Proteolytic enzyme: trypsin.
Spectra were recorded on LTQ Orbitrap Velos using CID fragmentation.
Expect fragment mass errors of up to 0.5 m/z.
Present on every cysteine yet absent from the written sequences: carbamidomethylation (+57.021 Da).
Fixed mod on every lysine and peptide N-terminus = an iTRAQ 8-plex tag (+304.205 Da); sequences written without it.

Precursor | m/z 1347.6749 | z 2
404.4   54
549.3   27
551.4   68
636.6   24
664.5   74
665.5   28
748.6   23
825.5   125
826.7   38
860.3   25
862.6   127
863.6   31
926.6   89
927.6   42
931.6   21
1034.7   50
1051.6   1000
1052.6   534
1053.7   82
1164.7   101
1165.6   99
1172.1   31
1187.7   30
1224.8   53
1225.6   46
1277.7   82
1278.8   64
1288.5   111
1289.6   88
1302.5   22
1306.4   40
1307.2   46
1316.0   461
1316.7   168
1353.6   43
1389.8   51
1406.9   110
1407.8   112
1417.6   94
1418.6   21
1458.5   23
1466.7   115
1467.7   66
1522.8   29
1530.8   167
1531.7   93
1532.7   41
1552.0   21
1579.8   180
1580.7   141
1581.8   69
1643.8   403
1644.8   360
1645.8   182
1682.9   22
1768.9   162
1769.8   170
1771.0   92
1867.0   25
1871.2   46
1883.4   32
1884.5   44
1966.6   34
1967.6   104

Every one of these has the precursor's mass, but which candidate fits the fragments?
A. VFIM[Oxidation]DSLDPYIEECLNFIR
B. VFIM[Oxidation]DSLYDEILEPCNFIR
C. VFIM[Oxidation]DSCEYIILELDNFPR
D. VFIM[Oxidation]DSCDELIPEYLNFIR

D
Matched fragment ions of the b and y series: 7 for A, 8 for B, 7 for C and 16 for D.

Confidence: 0.99
Annotation: 404.4 -> b(1), 549.3 -> y(4), 551.4 -> b(2), 636.6 -> a(3), 664.5 -> b(3), 665.5 -> b(3) iso1, 825.5 -> y(6), 826.7 -> y(6) iso1, 926.6 -> b(5), 927.6 -> b(5) iso1, 1034.7 -> y(8)-NH3, 1051.6 -> y(8), 1052.6 -> y(8) iso1, 1164.7 -> y(9), 1277.7 -> y(10), 1278.8 -> y(10) iso1, 1288.5 -> b(8), 1289.6 -> b(8) iso1, 1389.8 -> y(11)-NH3, 1406.9 -> y(11), 1407.8 -> y(11) iso1, 1417.6 -> b(9), 1418.6 -> b(9) iso1, 1530.8 -> b(10), 1531.7 -> b(10) iso1, 1643.8 -> b(11), 1644.8 -> b(11) iso1, 1768.9 -> y(14), 1769.8 -> y(14) iso1, 1867.0 -> y(15)-NH3